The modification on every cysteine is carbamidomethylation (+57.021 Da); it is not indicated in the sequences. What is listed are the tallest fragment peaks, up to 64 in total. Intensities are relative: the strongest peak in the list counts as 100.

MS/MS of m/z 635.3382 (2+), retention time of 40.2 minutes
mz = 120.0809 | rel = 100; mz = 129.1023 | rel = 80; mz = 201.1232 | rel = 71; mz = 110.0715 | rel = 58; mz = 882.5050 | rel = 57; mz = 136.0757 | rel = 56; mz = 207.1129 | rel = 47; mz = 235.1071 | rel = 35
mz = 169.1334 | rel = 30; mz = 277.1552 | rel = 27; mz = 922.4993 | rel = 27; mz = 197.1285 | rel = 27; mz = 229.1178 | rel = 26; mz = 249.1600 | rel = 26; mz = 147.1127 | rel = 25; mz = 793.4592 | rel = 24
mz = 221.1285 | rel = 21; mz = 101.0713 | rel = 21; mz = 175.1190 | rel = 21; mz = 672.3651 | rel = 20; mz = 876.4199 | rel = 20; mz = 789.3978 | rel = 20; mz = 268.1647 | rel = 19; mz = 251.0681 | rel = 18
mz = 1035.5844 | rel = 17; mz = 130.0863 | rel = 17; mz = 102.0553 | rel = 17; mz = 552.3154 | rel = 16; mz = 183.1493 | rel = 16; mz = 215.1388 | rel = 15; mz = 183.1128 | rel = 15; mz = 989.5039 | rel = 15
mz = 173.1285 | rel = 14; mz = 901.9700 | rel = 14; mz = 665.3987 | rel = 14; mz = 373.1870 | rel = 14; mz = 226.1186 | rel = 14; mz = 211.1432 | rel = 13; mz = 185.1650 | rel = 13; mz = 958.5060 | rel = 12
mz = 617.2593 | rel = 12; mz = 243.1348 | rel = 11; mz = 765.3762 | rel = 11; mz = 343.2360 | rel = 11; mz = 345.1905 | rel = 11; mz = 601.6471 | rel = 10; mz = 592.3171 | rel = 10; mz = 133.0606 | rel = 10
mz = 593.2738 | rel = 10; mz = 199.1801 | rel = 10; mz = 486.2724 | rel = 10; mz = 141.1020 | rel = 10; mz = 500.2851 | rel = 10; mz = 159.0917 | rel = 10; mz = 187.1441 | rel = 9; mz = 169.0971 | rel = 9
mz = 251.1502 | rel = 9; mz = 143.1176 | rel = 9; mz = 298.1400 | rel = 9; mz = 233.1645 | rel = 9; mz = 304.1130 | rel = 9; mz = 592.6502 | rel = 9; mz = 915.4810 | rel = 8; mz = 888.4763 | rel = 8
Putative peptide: SFLEQITLYR
Match confidence: 90%
Runners-up: none
Modifications: none | Calculated monoisotopic mass: 1268.6765 Da | Mass error: -11.5 ppm | Cleavages seen: 6 of 9 | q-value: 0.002 | Protein: AAA+ ATPase domain-containing protein (PMEA_00018071, A0AAU9X6J9) | Position in protein: 3022-3031
Fragment assignments: y1+ +R 175.1190, y4+ +TLY 552.3154, y5+ +I 665.3987, y6+ +Q 793.4592, y7+ +E 922.4993, y8+ +L 1035.5844, b2+ +SF 235.1071, b8-NH3+ 915.4810, a2+ 207.1129, imm Q 101.0713, imm E 102.0553, imm F 120.0809, imm Y 136.0757

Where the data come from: The sample was prepared from Pocillopora acuta. Conditions of this sample: material: whole larvae (pool of 10); time: stage 4 settler. Proteins were subjected to digestion with trypsin. Run on Q Exactive HF, fragmented with HCD.